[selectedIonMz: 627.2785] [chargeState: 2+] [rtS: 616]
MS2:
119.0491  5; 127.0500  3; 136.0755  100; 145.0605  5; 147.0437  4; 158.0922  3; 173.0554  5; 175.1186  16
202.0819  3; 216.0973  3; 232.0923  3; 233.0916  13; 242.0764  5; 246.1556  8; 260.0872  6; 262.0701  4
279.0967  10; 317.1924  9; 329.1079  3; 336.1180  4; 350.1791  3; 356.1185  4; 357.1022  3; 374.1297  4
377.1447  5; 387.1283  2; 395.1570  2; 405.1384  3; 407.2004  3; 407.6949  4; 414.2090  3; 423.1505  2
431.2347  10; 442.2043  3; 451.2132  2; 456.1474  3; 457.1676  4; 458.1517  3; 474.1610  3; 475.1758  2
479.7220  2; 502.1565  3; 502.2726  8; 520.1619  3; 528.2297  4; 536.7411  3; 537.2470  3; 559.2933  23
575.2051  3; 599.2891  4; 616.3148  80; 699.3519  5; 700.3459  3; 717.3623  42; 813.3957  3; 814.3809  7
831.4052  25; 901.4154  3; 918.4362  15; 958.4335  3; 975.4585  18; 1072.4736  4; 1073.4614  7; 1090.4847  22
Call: YN[Deamidated]GSNTGGANAAR
Confidence: very high, 99%
Alternatives: none
Modifications: deamidation on N2 | Molecular formula: C49H76N18O21 | Monoisotopic mass: 1252.5432 Da | Mass error: -0.6 ppm | Matched intensity: 87% | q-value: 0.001 | Residues whose order the peaks leave open: none
Peaks accounted for: {"127.0500": "int. GS-H2O", "136.0755": "imm. Y", "145.0605": "int. GS", "158.0922": "y1-NH3", "173.0554": "int. N[Deamidated]G", "175.1186": "y1", "202.0819": "int. SN", "216.0973": "int. NT", "242.0764": "int. N[Deamidated]GS-H2O", "246.1556": "y2", "260.0872": "int. N[Deamidated]GS", "262.0701": "b2-NH3", "279.0967": "b2", "317.1924": "y3", "336.1180": "b3", "350.1791": "y8-H2O^2", "374.1297": "int. N[Deamidated]GSN", "395.1570": "a4", "405.1384": "b4-H2O", "407.2004": "y9-H2O^2", "407.6949": "y9-NH3^2", "414.2090": "y4-NH3", "423.1505": "b4", "431.2347": "y4", "451.2132": "y10-NH3^2", "479.7220": "y11-NH3^2", "502.2726": "y5", "520.1619": "b5-NH3", "536.7411": "y12-H2O^2", "537.2470": "y12-H2O^2+i", "559.2933": "y6", "599.2891": "y7-NH3", "616.3148": "y7", "699.3519": "y8-H2O", "717.3623": "y8", "813.3957": "y9-H2O", "814.3809": "y9-NH3", "831.4052": "y9", "901.4154": "y10-NH3", "918.4362": "y10", "958.4335": "y11-NH3", "975.4585": "y11", "1072.4736": "y12-H2O", "1073.4614": "y12-NH3", "1090.4847": "y12"}

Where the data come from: Enzyme: trypsin. Run on Q Exactive, fragmented with HCD.